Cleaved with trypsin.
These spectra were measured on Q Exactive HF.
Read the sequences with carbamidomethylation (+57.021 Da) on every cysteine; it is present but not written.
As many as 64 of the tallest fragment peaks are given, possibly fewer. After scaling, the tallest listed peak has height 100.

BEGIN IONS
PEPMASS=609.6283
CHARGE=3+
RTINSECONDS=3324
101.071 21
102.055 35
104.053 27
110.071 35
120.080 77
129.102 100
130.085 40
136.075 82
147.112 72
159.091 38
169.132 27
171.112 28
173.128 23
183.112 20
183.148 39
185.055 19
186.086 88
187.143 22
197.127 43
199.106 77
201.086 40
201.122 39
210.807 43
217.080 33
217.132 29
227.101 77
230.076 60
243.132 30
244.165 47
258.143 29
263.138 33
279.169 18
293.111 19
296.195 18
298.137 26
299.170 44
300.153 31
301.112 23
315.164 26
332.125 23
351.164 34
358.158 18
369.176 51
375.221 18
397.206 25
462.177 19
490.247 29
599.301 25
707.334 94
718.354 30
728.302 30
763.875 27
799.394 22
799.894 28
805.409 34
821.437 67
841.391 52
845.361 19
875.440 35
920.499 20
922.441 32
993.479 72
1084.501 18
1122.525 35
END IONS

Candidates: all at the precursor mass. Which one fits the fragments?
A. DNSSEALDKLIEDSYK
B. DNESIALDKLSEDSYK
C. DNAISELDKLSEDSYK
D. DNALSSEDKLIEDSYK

DNAISELDKLSEDSYK, listed as C. The matched b and y ions number 5 for A, 9 for B, 12 for C and 8 for D.

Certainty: 0.99
Identified fragments: imm. E (102.06); y1-H2O (129.10); y1-NH3 (130.09); imm. Y (136.08); y1 (147.11); y3^2 (199.11); b2 (230.08); internal NAI (299.17); b3 (301.11); internal ELD (358.16); y3 (397.21); y10^2 (599.30); y12^2 (707.33); y6 (728.30); y13^2 (763.88); y14^2 (799.39); y14^2 iso1 (799.89); y7 (841.39); y9 (1084.50)